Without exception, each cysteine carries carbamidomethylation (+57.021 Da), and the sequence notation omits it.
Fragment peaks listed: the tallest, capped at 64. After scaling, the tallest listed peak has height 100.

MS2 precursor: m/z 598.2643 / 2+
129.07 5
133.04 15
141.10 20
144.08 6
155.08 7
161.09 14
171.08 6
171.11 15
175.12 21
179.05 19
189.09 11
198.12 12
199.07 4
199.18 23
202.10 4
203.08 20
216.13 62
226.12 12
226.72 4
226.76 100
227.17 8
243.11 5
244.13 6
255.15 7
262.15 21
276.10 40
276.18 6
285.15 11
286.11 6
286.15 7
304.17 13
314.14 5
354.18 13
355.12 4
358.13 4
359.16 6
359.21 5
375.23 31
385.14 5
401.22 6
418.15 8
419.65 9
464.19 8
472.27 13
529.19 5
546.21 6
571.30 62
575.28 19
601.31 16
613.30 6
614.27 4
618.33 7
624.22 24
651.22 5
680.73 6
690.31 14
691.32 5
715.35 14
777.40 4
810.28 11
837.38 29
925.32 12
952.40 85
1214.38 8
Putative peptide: GSVDFDSESPR
Assignment confidence: 99%
Lower-ranked matches: none close
Modified residues: none
Backbone bonds with an ion: 6 of 10
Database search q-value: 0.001
Protein match: BATXCRISP1 (A0A1L8D673)
Protein positions: 19-29
Precursor neutral mass: 1194.514 Da
Specificity: one end was not made by the enzyme
Stretches of unproven order: G1-V3, S7-E8, S9-P10
Peak annotations:
175.12 → y1
216.13 → a3
226.12 → b3-H2O
244.13 → b3
255.15 → y2-NH3
359.16 → b4
359.21 → y3
575.28 → y5
690.31 → y6
837.38 → y7
952.40 → y8

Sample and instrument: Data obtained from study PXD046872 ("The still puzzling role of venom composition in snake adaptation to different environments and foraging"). Protease: trypsin. The instrument used was Orbitrap Exploris 480.